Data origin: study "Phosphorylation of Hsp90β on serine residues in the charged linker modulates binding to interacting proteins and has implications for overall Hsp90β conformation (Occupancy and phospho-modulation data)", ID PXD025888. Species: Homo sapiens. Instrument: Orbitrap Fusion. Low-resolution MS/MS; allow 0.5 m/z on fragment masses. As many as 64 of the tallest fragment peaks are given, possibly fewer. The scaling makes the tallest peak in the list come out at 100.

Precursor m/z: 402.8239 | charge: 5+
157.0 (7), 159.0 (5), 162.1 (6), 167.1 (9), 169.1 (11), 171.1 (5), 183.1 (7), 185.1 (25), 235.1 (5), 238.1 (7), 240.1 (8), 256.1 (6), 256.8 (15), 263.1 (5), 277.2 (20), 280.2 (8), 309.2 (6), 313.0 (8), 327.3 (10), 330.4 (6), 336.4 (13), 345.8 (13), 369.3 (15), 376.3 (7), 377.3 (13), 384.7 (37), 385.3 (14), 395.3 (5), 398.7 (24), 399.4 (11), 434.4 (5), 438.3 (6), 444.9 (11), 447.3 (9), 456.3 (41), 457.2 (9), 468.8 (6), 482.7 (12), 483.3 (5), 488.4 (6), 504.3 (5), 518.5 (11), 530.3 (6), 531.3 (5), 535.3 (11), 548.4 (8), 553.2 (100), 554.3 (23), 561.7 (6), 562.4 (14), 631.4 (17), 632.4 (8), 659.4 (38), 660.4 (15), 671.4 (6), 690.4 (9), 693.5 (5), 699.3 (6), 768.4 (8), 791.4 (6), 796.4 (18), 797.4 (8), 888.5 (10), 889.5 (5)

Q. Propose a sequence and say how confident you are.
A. {"PIR(+10)PGQHPAASPTHPSAIR(+10)": "99%"}

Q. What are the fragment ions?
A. y1-H2O 167.1; a2 183.1; y1 185.1; y5^2 277.2; y2-H2O 280.2; b6^2 330.4; y3 369.3; b3 377.3; b7^2 398.7; y8^2 444.9; b8^2 447.3; y4 456.3; b9^2 482.7; y9^2 488.4; b10^2 518.5; y5-H2O 535.3; y5 553.2; y5 M+1 554.3; b11^2 561.7; a6 631.4; b6 659.4; b6 M+1 660.4; y6 690.4; y7 791.4; b7 796.4; b7 M+1 797.4; y8 888.5; y8 M+1 889.5